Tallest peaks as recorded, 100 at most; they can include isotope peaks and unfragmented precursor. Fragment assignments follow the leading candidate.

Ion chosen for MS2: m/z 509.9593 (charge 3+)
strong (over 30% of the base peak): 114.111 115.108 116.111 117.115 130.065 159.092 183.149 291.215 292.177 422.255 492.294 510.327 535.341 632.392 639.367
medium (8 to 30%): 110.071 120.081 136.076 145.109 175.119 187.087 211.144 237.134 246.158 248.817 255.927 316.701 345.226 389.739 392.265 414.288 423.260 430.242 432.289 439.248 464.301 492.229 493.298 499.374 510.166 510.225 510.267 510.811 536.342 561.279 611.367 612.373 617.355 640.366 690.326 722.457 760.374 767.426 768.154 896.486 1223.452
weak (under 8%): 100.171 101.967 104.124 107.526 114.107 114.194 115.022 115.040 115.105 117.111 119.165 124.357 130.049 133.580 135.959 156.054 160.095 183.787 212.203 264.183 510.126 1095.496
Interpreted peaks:
* 422.255 = y2
* 116.111 = reporter
* 492.294 = b3
* 291.215 = y1
* 114.111 = reporter
* 159.092 = W immonium
* 115.108 = reporter
* 117.115 = reporter
* 632.392 = y4
* 535.341 = y3
* 639.367 = b4
* 183.149 = internal PI-CO
* 120.081 = F immonium
* 145.109 = tag ion
* 345.226 = b2
* 423.260 = y2 isotope
* 611.367 = a4
* 464.301 = a3
* 640.366 = b4 isotope
* 316.701 = y4++
* 493.298 = b3 isotope
* 246.158 = b1
* 211.144 = internal PI
* 612.373 = a4 isotope
* 536.342 = y3 isotope
* 896.486 = b6
* 160.095 = W immonium isotope
* 114.107 = reporter
* 117.111 = reporter
* 115.105 = reporter
Ranking:
- (+144.10)-TVFFWAPIMK(+144.10) - 99%
PTMs: an iTRAQ 4-plex tag on the N-terminus and an iTRAQ 4-plex tag on K10; Calculated mass: 1526.8563 Da; Mass error: -0.2 ppm; Matched intensity: 65%; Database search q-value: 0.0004; From protein: Mitochondrial pyruvate carrier 2 (Mpc2, Q9D023); Species: Mus musculus; Residues the ladder does not order: W5-A6

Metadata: Taxonomy: Mus musculus. Recorded for this sample: material: sperm; itraq mix: Cmtm4 knockout and wild type. Enzymatic digestion was performed using trypsin. These spectra were measured on Q Exactive.